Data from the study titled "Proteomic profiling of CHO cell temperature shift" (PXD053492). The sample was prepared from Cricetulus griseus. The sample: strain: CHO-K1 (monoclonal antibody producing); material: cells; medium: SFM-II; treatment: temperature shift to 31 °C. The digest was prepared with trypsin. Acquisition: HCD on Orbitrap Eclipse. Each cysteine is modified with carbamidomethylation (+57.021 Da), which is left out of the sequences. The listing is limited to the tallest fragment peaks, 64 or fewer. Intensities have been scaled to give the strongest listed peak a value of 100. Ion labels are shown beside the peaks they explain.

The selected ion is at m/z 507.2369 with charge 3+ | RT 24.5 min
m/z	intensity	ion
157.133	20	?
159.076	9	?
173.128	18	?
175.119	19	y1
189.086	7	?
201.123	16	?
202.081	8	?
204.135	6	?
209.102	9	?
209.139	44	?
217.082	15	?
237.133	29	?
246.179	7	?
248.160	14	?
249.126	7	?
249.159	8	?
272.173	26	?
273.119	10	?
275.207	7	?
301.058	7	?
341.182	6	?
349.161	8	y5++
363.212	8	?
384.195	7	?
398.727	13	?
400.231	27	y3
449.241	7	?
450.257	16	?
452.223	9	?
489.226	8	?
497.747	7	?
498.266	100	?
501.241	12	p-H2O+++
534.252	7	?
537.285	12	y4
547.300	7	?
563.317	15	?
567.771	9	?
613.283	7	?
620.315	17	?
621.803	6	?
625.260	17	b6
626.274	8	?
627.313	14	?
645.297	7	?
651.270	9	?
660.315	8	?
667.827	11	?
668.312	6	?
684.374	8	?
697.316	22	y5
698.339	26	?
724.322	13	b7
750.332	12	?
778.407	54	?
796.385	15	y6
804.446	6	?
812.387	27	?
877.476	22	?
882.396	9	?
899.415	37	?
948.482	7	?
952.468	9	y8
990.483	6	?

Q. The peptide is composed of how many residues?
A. 13 amino acid residues.

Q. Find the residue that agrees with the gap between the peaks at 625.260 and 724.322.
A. A difference of 99.062 is observed; it matches valine (V), residue mass 99.068.

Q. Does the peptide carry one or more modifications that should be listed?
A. None to report.

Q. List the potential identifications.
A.
1) HSEDVGVVCHPQR (near certain, 99%)

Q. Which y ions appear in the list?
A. y1, y3, y4, y5, y6 and y8.

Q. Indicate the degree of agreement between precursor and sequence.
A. Computed m/z 507.2405, giving -7.2 ppm error.